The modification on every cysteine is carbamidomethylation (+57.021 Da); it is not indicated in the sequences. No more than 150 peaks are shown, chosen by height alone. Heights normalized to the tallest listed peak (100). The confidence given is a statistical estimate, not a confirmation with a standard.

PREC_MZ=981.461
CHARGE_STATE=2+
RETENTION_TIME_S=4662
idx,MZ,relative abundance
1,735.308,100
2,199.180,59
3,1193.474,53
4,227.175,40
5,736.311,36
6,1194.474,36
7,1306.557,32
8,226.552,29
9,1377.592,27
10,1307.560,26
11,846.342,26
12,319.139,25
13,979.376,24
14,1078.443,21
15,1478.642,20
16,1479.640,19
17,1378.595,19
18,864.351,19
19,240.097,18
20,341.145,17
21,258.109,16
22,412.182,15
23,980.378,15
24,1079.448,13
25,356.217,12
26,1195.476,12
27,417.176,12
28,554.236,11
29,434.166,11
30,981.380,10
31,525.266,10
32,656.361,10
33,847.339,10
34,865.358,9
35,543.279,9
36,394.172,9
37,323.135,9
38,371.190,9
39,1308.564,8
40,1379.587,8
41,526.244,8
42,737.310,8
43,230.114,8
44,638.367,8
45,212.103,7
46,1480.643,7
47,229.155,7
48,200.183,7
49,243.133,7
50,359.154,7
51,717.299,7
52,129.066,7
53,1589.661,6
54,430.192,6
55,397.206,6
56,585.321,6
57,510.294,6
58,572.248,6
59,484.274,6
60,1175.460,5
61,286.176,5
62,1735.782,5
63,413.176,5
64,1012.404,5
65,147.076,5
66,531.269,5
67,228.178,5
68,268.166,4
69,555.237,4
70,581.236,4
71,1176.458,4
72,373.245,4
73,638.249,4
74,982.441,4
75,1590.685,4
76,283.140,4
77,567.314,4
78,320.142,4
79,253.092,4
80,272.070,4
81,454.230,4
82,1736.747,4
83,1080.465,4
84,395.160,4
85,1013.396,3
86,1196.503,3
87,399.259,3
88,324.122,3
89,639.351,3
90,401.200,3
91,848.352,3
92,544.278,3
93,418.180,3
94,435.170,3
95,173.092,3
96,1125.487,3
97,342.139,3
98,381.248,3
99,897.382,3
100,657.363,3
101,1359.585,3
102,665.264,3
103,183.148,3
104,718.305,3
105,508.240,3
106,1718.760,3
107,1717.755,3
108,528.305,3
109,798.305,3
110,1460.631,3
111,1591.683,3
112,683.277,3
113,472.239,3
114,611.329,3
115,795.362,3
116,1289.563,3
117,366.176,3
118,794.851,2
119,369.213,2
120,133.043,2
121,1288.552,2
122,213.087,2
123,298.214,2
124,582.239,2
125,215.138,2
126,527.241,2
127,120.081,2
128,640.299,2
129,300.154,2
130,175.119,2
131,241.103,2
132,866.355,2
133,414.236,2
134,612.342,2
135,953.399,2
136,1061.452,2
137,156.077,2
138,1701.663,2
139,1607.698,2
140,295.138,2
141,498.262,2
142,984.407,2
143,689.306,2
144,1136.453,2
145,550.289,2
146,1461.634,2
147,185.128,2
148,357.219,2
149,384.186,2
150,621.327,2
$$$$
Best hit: LIEQTAIDVDEPGFDHY, probability 0.99
Modified residues: none
Matched intensity: 76%
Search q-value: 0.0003
From protein: Peptidase S8 (CBS1_04240, A0ABX5QRB4)
Explained peaks:
  120.081 imm. F
  173.092 int. TA
  185.128 int. AI
  199.180 a2
  200.183 a2 isotope
  212.103 int. QT-H2O
  215.138 int. IE-CO
  227.175 b2
  228.178 b2 isotope
  230.114 int. QT
  240.097 int. EQ-H2O
  241.103 int. EQ-H2O isotope
  243.133 int. IE
  253.092 int. DH
  258.109 int. EQ
  268.166 int. TAI-H2O
  286.176 int. TAI
  300.154 int. AID
  319.139 y2
  320.142 y2 isotope
  341.145 int. EQT-H2O
  356.217 b3
  357.219 b3 isotope
  359.154 int. EQT
  371.190 int. IEQ
  401.200 int. TAID
  414.236 int. QTAI
  417.176 int. PGFD
  418.180 int. PGFD isotope
  430.192 int. EQTA
  434.166 y3
  435.170 y3 isotope
  472.239 int. IEQT
  484.274 b4
  554.236 int. PGFDH
  555.237 int. PGFDH isotope
  567.314 b5-H2O
  581.236 y4
  582.239 y4 isotope
  585.321 b5
  656.361 b6
  657.363 b6 isotope
  689.306 y12++
  717.299 y6-H2O
  718.305 y6-H2O isotope
  735.308 y6
  736.311 y6 isotope
  737.310 y6 2nd isotope
  794.851 y14-H2O++
  846.342 y7-H2O
  847.339 y7-H2O isotope
  864.351 y7
  865.358 y7 isotope
  866.355 y7 2nd isotope
  979.376 y8
  980.378 y8 isotope
  981.380 y8 2nd isotope
  1078.443 y9
  1079.448 y9 isotope
  1175.460 y10-H2O
  1176.458 y10-H2O isotope
  1193.474 y10
  1194.474 y10 isotope
  1195.476 y10 2nd isotope
  1288.552 y11-H2O
  1289.563 y11-H2O isotope
  1306.557 y11
  1307.560 y11 isotope
  1308.564 y11 2nd isotope
  1359.585 y12-H2O
  1377.592 y12
  1378.595 y12 isotope
  1379.587 y12 2nd isotope
  1460.631 y13-H2O
  1461.634 y13-H2O isotope
  1478.642 y13
  1479.640 y13 isotope
  1480.643 y13 2nd isotope
  1589.661 y14-NH3

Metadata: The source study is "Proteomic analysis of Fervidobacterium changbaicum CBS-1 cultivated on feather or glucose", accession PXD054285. The analysed material came from Fervidobacterium changbaicum. The sample: strain: CBS-1; genome: CP026721. Protease for the digest: trypsin. Data were collected on Orbitrap Exploris 480.